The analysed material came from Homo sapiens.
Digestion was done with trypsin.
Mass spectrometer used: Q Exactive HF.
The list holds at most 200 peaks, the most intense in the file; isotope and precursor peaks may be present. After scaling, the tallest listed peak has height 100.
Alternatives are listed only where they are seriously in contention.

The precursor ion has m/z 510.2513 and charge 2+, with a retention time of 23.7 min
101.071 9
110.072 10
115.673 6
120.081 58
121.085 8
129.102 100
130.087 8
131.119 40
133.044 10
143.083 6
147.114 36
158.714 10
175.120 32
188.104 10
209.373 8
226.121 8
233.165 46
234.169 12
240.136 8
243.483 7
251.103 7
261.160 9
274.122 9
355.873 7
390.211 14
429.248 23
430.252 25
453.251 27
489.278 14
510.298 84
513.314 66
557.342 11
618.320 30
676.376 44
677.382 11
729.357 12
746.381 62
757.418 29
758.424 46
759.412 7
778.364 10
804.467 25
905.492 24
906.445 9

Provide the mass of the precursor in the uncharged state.
M = (m/z − 1.00728) × 2 = 1018.488 Da.

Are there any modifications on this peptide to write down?
Yes. Modification entry: carbamidomethylation on C2.

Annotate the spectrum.
175.120  y1 +R
390.211  y3 +TN
489.278  y4 +V
618.320  y5 +E
746.381  y6 +Q
274.122  b2 +LC(cam)
729.357  y6-NH3
101.071  imm(Q)
133.044  imm(C(cam))

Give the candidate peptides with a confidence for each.
LC(cam)QEVTNR
Estimated confidence: 0.99

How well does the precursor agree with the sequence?
A theoretical m/z of 510.2506 puts the error at +1.4 ppm.

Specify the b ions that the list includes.
b2.

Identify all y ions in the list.
y1, y3, y4, y5 and y6.

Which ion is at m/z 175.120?
The identity of the m/z 175.120 peak is y1: the last residue (R), charge 1+.